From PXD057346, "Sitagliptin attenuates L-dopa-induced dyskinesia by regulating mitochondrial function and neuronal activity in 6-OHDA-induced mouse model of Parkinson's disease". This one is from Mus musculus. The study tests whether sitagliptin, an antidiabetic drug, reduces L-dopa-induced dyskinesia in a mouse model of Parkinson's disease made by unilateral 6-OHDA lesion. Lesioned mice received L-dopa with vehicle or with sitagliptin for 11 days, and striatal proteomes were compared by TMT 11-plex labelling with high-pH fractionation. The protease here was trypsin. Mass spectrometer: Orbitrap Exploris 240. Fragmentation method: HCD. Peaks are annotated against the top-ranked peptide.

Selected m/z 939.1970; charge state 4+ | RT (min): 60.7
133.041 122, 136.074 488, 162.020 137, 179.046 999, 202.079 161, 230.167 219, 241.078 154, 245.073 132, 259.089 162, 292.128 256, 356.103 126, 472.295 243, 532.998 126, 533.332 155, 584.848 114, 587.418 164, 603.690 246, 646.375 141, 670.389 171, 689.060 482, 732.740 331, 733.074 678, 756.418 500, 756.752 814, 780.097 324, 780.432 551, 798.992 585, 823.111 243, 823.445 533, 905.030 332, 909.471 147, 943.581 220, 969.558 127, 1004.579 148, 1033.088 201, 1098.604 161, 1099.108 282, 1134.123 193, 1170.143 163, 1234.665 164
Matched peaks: 179.046 [y1]; 756.752 [b17^3 13C]; 733.074 [b16^3 13C]; 798.992 [b9^2]; 780.432 [b18^3 13C]; 823.445 [b19^3 13C]; 756.418 [b17^3]; 136.074 [imm(Y)]; 689.060 [b15^3]; 905.030 [b11^2]; 732.740 [b16^3]; 780.097 [b18^3]; 1099.108 [b16^2 13C]; 292.128 [y2]; 603.690 [b11^3]; 472.295 [b5^2]; 823.111 [b19^3]; 943.581 [b5]; 230.167 [whole tag]; 1033.088 [b15^2]; 1134.123 [b17^2]; 587.418 [b1]; 259.089 [int. EE]; 202.079 [int. SGG]; 1098.604 [b16^2]; 533.332 [b9^3 13C]; 241.078 [int. EE-18]; 1004.579 [b14^2]; 646.375 [b13^3]; 245.073 [int. ED]; 532.998 [b9^3]; 133.041 [imm(C(cam))]; 584.848 [b7^2]
Interpretation: (+229.16)-K(+229.16)SPATPQAK(+229.16)PDGAAGMAAEEEEDEYSGGLC(+57.02) (very likely)
Theoretical neutral mass: 3752.8118 Da; Mass error: -14.1 ppm; Matched intensity: 91%; From protein: Gamma-soluble NSF attachment protein (Napg, Q9CWZ7); Protein positions: 283-312; Taxon: Mus musculus; Stretches of unproven order: S2-T5, P6-Q7, A8-K9, P10-D11, G12-A13, E20-G28